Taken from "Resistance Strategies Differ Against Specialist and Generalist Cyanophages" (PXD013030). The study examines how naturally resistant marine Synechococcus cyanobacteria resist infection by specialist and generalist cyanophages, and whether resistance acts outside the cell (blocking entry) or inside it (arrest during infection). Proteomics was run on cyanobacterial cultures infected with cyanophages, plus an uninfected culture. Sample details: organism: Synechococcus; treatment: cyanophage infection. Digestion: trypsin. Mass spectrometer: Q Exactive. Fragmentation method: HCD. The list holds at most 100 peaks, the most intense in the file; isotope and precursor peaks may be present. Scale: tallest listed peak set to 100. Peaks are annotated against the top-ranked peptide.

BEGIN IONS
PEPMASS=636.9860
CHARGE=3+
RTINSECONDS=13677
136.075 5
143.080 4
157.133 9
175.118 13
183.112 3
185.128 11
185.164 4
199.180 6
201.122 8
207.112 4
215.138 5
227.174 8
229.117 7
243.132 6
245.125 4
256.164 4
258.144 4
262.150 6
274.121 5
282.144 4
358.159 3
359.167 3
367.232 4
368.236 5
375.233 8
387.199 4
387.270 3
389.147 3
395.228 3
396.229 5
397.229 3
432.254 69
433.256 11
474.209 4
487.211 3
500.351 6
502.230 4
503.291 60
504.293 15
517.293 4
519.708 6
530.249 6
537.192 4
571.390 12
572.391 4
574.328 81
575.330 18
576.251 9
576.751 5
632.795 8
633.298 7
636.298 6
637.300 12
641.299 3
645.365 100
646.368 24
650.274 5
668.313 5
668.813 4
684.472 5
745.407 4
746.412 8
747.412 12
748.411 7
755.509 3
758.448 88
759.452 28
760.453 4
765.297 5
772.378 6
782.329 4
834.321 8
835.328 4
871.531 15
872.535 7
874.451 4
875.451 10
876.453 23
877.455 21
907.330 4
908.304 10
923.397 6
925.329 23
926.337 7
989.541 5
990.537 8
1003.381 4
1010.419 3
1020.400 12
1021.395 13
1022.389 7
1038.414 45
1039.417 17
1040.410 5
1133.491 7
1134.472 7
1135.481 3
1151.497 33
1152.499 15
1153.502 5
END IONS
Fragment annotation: y7 645.37, y8 758.45, y6 574.33, y4 432.25, y5 503.29, b9 1038.41, b10 1151.50, y8 M+1 759.45, y7 M+1 646.37, b8 925.33, y6 M+1 575.33, b9 M+1 1039.42, y9 871.53, b10 M+1 1152.50, y5 M+1 504.29, b9-NH3 1021.40, y1 175.12, b9-H2O 1020.40, internal-LA 185.13, y4 M+1 433.26, b8-NH3 908.30, internal-LA-CO 157.13, y3 375.23, internal-LI 227.17, a2 201.12, b8 M+1 926.34, b10-NH3 1134.47, y9 M+1 872.54, b9-NH3 M+1 1022.39, b2 229.12, b10-H2O 1133.49, y2 262.15, internal-LI-CO 199.18, b10 M+2 1153.50, imm Y 136.08, b6 650.27, b7 765.30, internal-C(+57.02)L 274.12, y8 M+2 760.45, y2-NH3 245.13, internal-AA 143.08, internal-DC(+57.02)LI 502.23, internal-LAA 256.16, internal-GLS 258.14, a9 1010.42, internal-DC(+57.02)L 389.15, b10-NH3 M+1 1135.48, b5 487.21
Hits:
- LDSGNYDC(+57.02)LILAAAGLSR: 0.99
Modified residues: carbamidomethylation on C8; Molecular formula: C81H133N23O28S; Theoretical neutral mass: 1907.9411 Da; Error: -2.6 ppm; Matched intensity: 73%; Bond coverage: 14 of 17; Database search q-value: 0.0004; Measured neutral mass: 1907.936 Da